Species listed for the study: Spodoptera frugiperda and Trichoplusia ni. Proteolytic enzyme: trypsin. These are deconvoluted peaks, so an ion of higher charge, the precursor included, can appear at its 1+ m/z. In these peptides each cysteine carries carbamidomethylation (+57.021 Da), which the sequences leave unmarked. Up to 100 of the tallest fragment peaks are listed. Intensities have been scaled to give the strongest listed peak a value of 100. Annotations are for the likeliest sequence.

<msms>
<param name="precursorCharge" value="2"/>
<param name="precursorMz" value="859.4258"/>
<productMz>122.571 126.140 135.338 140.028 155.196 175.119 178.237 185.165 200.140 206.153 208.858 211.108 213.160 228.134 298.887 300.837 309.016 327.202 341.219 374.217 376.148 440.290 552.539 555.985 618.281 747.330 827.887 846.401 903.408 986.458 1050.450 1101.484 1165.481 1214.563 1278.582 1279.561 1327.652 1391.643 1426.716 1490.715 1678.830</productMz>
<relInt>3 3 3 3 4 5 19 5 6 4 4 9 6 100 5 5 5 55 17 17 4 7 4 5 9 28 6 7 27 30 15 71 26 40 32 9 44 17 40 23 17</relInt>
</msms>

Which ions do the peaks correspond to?
y1 +R 175.119 | y3 +QA 374.217 | y5 +ED 618.281 | y6 +E 747.330 | y7 +V 846.401 | y8 +G 903.408 | y9 +M[+15.9949] 1050.450 | y10 +D 1165.481 | y11 +L 1278.582 | y12 +L 1391.643 | y13 +V 1490.715 | b2 +VQ 228.134 | b3 +V 327.202 | b4 +L 440.290 | y9-64 986.458 | y10-64 1101.484 | y11-64 1214.563 | y12-64 1327.652 | y13-64 1426.716 | b2-17 211.108 | a2 200.140 | internal-VL-28 185.165 | internal-VL 213.160 | internal-QVL 341.219

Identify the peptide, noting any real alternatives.
VQVLLDM[+15.9949]GVEEDQAR
Certainty: very high

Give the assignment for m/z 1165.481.
The peak at m/z 1165.481 belongs to y10, i.e. the last 10 residues (DMGVEEDQAR), charge 1+.

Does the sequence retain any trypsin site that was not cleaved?
No, none.

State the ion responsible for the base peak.
m/z 228.134 is b2: the first 2 residues (VQ), charge 1+.